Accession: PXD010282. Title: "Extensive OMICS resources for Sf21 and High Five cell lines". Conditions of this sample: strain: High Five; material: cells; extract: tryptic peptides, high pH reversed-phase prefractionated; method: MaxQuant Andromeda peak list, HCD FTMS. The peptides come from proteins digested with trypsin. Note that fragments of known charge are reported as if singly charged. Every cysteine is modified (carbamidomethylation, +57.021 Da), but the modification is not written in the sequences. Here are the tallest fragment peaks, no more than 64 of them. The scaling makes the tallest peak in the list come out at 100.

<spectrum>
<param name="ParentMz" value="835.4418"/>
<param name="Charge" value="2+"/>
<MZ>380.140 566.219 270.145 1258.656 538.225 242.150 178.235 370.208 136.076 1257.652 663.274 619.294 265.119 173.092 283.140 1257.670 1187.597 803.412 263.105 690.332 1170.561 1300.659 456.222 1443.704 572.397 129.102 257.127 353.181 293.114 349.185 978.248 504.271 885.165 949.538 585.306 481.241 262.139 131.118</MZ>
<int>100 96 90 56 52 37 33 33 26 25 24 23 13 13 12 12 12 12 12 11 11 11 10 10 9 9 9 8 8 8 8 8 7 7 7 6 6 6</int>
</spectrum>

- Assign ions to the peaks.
  262.139 [y2 +DK]; 504.271 [y4 +LE]; 619.294 [y5 +D]; 690.332 [y6 +A]; 803.412 [y7 +L]; 1187.597 [y10 +QQQ]; 1300.659 [y11 +I]; 242.150 [b2 +IQ]; 370.208 [b3 +Q]; 129.102 [y1-H2O]; 1170.561 [y10-NH3]; 353.181 [b3-NH3]

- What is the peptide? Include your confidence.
  IQQIQQQLADLEDK
Estimated probability: 0.99

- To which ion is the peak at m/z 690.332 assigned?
  m/z 690.332 represents y6, namely the last 6 residues (ADLEDK), charge 1+.